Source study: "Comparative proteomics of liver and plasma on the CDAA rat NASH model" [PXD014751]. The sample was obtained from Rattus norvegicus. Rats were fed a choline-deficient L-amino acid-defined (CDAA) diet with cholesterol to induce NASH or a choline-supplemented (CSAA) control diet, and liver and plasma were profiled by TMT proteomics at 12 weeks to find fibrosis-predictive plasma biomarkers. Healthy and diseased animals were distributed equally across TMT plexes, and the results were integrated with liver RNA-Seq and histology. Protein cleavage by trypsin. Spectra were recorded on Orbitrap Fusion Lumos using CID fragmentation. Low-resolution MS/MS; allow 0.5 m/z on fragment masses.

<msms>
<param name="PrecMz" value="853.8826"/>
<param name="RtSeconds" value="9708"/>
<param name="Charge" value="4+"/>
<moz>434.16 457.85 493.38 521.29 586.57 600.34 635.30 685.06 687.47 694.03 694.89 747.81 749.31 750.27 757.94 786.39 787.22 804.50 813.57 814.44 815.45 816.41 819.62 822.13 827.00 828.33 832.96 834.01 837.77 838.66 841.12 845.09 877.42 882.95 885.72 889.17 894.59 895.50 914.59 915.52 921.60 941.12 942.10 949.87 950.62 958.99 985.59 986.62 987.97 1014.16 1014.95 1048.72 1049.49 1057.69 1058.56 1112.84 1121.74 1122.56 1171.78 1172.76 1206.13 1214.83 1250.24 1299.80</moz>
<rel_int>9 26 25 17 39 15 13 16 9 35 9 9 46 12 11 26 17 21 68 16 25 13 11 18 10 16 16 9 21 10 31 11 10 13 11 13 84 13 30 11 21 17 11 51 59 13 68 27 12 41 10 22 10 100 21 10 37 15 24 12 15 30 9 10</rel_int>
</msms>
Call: (tmt)-GVDVSQVAWQSQGDTPC(cam)SC(cam)C(cam)IVNNSN(deam)GSR (0.95)
Molecular formula: C134[13C]4H219N42[15N]O52S3 | Calculated mass: 3411.5081 Da | Mass error: -2.0 ppm | Explained intensity: 59% | Measured neutral mass: 3411.501 Da | Order not shown by the fragments: G1-V4, D14-T15, P16-V22, N26-R29
Fragment assignments:
1057.69  y19++
894.59  b15++
985.59  b8+
813.57  y14++
949.87  y17++
749.31  y7+
1014.16  y18++
586.57  b9++
1121.74  y20++ or y10+
694.03  b11++
914.59  b7+
1214.83  y21++
986.62  b8+ isotope
815.45  b6+
1171.78  b9+
921.60  y16++
521.29  y5+
600.34  b4+
635.30  y6+
816.41  b6+ isotope
750.27  y7+ isotope
1172.76  b9+ isotope
885.72  b15-H2O++
915.52  b7+ isotope
1299.80  b10+ or y23++
434.16  y4+
1250.24  y22++
687.47  b5+